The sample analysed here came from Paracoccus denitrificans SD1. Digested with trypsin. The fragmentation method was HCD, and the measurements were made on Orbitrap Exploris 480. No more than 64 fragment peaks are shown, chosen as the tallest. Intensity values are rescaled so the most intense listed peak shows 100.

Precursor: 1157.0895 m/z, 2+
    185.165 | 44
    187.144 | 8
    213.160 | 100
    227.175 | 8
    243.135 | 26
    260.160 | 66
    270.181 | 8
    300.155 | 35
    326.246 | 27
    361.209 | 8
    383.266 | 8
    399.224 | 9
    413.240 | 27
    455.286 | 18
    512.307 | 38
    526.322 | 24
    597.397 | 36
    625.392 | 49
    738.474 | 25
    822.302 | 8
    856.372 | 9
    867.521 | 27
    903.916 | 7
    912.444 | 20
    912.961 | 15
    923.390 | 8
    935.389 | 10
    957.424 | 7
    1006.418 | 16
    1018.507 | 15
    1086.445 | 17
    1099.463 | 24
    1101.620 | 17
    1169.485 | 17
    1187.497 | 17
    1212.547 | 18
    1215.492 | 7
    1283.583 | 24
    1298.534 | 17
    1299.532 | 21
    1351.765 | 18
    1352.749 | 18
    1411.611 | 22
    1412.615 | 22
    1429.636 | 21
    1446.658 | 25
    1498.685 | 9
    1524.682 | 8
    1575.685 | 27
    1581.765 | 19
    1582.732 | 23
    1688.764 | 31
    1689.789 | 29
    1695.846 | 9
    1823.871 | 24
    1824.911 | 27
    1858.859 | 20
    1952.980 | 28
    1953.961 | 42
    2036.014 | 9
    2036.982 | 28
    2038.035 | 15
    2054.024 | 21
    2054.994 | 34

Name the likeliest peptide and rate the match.
VLLEGLLEYALHGGDNEETIQ, strong, 90%

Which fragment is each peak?
- y_2, 260.160
- y_3, 361.209
- y_10, 1099.463
- y_11, 1212.547
- y_12, 1283.583
- y_13, 1446.658
- y_14, 1575.685
- y_15, 1688.764
- y_17, 1858.859
- b_2, 213.160
- b_3, 326.246
- b_4, 455.286
- b_5, 512.307
- b_6, 625.392
- b_7, 738.474
- b_8, 867.521
- b_10, 1101.620
- b_12, 1351.765
- b_18, 1952.980
- b_19, 2054.024
- y_2-NH3, 243.135
- y_13-NH3, 1429.636
- b_19-H2O, 2036.014
- b_19-NH3, 2036.982
- b_19-H2O^2+, 1018.507
- a_2, 185.165
- a_6, 597.397
- internal LL, 227.175
- internal LEG, 300.155
- internal LLEG, 413.240

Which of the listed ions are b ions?
b2, b3, b4, b5, b6, b7, b8, b10, b12, b18 and b19.

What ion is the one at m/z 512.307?
m/z: 512.307 | Ion: b_5 | Description: the first 5 residues (VLLEG), charge 1+